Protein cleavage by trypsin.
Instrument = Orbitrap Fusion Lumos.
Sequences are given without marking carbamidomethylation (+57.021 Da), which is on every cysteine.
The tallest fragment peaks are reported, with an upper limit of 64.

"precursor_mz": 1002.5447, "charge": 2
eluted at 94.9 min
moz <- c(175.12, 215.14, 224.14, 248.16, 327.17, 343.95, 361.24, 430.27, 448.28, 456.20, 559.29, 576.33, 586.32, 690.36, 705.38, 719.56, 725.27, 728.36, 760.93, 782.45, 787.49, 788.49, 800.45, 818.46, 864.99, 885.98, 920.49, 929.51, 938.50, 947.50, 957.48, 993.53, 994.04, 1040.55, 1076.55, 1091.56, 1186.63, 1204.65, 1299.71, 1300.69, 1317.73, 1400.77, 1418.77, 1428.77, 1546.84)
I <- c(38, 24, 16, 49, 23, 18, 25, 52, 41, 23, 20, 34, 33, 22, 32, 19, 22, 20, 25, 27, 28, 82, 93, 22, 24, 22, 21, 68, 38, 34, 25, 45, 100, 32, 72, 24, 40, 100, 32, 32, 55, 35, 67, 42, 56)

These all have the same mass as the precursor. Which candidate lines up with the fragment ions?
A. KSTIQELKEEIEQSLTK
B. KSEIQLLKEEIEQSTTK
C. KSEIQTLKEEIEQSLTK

C. Matched b and y ions by option: 17 for A, 6 for B and 19 for C.

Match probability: 0.99
Labelled peaks:
m/z 1204.65: y_10
m/z 994.04: p-NH3++
m/z 800.45: b_7
m/z 1076.55: y_9
m/z 929.51: b_16++
m/z 1418.77: y_12
m/z 1546.84: y_13
m/z 1317.73: y_11
m/z 430.27: y_4-H2O
m/z 248.16: y_2
m/z 993.53: p-H2O++
m/z 1428.77: b_12
m/z 448.28: y_4
m/z 1186.63: b_10
m/z 938.50: y_16++
m/z 1400.77: y_12-H2O
m/z 576.33: y_5
m/z 947.50: y_8
m/z 586.32: b_5
m/z 1299.71: b_11
m/z 705.38: y_6
m/z 1300.69: y_11-NH3
m/z 1040.55: b_9-NH3
m/z 782.45: b_7-H2O
m/z 361.24: y_3
m/z 215.14: internal TL
m/z 327.17: b_3-H2O
m/z 885.98: y_15-H2O++
m/z 818.46: y_7
m/z 920.49: b_16-H2O++